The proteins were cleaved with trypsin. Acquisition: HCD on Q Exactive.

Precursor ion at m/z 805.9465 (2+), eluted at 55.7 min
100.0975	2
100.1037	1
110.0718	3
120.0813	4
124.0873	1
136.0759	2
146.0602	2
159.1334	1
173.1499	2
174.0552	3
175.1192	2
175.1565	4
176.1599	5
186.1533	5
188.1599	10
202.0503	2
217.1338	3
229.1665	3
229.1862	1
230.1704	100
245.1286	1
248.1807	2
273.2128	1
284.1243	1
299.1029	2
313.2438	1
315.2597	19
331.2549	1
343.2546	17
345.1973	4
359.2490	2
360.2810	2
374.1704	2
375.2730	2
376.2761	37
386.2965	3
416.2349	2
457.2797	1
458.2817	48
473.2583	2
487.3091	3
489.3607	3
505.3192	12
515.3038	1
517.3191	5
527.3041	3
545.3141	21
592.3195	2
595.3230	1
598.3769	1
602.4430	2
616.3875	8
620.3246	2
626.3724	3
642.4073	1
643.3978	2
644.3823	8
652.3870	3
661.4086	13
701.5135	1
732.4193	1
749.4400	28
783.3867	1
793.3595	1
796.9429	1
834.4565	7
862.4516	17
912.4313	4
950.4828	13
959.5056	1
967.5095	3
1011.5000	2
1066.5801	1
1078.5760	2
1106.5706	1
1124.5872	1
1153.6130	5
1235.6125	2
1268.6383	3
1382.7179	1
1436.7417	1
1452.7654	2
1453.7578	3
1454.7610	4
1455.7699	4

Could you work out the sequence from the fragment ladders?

The precursor m/z of 805.9465 at charge 2+ translates to a neutral mass of 1609.878 Da.

y series read C-terminus first; origin at water plus a proton (19.018):
y1 376.2761: +357.2583 = K(+229.16)
y2 505.3192: +129.0431 = E
y3 652.3870: +147.0678 = F
y4 749.4400: +97.0530 = P
y 967.5095: +218.0695 = possibly A + M(+15.99), or M + S (order not shown)
y 1066.5801: +99.0706 = V
y 1153.6130: +87.0329 = S
y 1268.6383: +115.0253 = D
End of the y ladder to MH+: 342.25 = L/I with the terminal +229.16

With a proton (1.007) as the starting point, the b ladder from the N-terminus reads:
b1 343.2546: +342.2473 = L/I with the terminal +229.16
b2 458.2817: +115.0271 = D
b3 545.3141: +87.0324 = S
b4 644.3823: +99.0682 = V
b 862.4516: +218.0693 = possibly A + M(+15.99), or M + S (order not shown)
b 959.5056: +97.0540 = P
b 1106.5706: +147.0650 = F
b 1235.6125: +129.0419 = E
Whole peptide (MH+, less water) minus the last b ion: 357.26 = K(+229.16)

Partial sequence: [TMT6plex]-LDSV[218.0693]PFEK[TMT6plex]. L = Leu or Ile.

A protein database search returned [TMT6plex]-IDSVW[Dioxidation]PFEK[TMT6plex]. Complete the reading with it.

218.0693: W[Dioxidation], 218.069 by calculation
Total: 1609.876 Da calculated, 1609.878 Da from the precursor.

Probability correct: 0.90
Annotation: 376.2761 y_1 +K[TMT6plex], 505.3192 y_2 +E, 652.3870 y_3 +F, 749.4400 y_4 +P, 967.5095 y_5 +W[Dioxidation], 1066.5801 y_6 +V, 1153.6130 y_7 +S, 1268.6383 y_8 +D, 343.2546 b_1 +[TMT6plex]-I, 458.2817 b_2 +D, 545.3141 b_3 +S, 644.3823 b_4 +V, 862.4516 b_5 +W[Dioxidation], 959.5056 b_6 +P, 1106.5706 b_7 +F, 1235.6125 b_8 +E, 359.2490 y_1-NH3, 487.3091 y_2-H2O, 732.4193 y_4-NH3, 950.4828 y_5-NH3, 527.3041 b_3-H2O, 626.3724 b_4-H2O, 315.2597 a_1, 517.3191 a_3, 616.3875 a_4, 834.4565 a_5, 1078.5760 a_7, 796.9429 precursor-H2O(2+), 217.1338 internal PF-CO, 245.1286 internal PF, 374.1704 internal PFE, 120.0813 imm(F), 230.1704 tag ion